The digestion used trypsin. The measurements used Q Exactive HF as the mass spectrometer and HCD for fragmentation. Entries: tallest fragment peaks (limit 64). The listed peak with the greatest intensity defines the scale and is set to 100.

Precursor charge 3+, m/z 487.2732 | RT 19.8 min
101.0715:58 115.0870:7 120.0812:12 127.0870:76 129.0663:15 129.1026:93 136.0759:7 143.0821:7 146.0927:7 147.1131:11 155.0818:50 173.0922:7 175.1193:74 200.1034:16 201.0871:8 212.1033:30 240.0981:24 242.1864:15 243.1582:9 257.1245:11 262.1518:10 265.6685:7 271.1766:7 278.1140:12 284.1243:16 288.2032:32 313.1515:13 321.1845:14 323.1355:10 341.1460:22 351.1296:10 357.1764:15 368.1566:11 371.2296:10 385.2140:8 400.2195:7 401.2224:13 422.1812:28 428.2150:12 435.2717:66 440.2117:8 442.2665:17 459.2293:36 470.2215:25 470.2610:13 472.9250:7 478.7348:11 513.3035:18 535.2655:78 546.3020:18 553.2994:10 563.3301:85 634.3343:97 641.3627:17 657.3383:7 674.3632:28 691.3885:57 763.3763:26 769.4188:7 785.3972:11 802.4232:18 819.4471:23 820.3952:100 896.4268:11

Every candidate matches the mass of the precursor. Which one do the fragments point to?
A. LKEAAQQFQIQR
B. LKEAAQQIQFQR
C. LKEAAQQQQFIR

The answer is C. b and y ions matched in the spectrum: 11 for A, 11 for B and 14 for C.

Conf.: very high
Fragment matches: 175.12 y1, 288.20 y2, 435.27 y3, 563.33 y4, 691.39 y5, 819.45 y6, 242.19 b2, 371.23 b3, 442.27 b4, 513.30 b5, 641.36 b6, 321.18 b6^2, 769.42 b7, 385.21 b7^2, 271.18 y2-17, 546.30 y4-17, 674.36 y5-17, 802.42 y6-17, 400.22 int. KEAA, 101.07 immonium Q, 120.08 immonium F
Probable co-eluting peptide: GPGEVLC(cam)SR [z=2] - 155.08 b2, 212.10 b3, 262.15 y2, 341.15 b4, 422.18 y3, 440.21 b5, 535.27 y4, 553.30 b6, 634.33 y5, 763.38 y6, 820.40 y7